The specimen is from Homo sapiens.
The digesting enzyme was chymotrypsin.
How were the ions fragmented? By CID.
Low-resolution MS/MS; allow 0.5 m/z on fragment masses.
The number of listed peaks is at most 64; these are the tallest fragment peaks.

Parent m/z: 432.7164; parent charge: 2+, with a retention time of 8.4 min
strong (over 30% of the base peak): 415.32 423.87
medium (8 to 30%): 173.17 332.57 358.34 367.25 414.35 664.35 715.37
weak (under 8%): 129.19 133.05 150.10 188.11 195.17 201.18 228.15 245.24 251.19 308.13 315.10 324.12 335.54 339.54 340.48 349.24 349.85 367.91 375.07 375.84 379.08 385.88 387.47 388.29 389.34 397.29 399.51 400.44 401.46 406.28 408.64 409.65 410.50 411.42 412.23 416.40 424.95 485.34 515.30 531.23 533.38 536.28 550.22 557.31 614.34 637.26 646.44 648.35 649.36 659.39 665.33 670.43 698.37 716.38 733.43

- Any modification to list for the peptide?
  None to report.

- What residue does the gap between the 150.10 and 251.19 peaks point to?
  The spacing comes out at 101.09. That corresponds to threonine (T), residue mass 101.05.

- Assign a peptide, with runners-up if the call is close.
  KVSNGAGTM
Chance of being right: 0.99

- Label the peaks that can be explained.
  150.10 [y1] | 251.19 [y2] | 308.13 [y3] | 550.22 [y6] | 637.26 [y7] | 228.15 [b2] | 557.31 [b6] | 614.34 [b7] | 715.37 [b8] | 358.34 [b8²⁺] | 412.23 [b4-NH3] | 698.37 [b8-NH3] | 423.87 [precursor-H2O²⁺] | 716.38 [b8 M+1]

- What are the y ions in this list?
  y1, y2, y3, y6 and y7.

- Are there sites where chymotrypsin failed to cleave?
  Zero.

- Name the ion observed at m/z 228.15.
  m/z 228.15, ion b2, the first 2 residues (KV), charge 1+.